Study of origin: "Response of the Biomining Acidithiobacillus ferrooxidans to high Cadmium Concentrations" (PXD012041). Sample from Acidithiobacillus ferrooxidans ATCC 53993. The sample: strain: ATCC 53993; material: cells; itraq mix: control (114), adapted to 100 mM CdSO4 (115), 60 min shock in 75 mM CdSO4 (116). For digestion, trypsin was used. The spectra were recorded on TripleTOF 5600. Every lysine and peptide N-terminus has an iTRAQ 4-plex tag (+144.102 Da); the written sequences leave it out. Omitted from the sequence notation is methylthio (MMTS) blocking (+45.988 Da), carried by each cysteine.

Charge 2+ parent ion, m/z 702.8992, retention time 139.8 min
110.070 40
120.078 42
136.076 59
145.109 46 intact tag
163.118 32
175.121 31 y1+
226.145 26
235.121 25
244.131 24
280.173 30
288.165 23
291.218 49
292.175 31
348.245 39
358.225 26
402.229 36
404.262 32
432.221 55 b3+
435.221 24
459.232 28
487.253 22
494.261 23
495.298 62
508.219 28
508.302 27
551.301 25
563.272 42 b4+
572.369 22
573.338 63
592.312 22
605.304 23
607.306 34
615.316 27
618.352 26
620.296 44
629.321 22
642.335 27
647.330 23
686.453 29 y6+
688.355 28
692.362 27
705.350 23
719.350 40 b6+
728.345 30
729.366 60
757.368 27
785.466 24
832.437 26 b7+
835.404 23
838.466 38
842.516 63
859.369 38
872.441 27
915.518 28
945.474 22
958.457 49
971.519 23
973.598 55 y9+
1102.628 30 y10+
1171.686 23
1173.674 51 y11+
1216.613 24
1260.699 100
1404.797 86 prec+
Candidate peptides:
- SAEMGVLTALLR 99%
PTMs: only the fixed ones
Monoisotopic mass: 1403.7928 Da
Error: -6.4 ppm
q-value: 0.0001
Protein match: Phosphoribosylformylglycinamidine synthase (purL, A0A2W1KFP2)
Position in protein: 48-59
Organism: Acidithiobacillus ferrooxidans
Measured neutral mass: 1403.784 Da
Order not fixed by the main ion series: G5-V6, T8-L11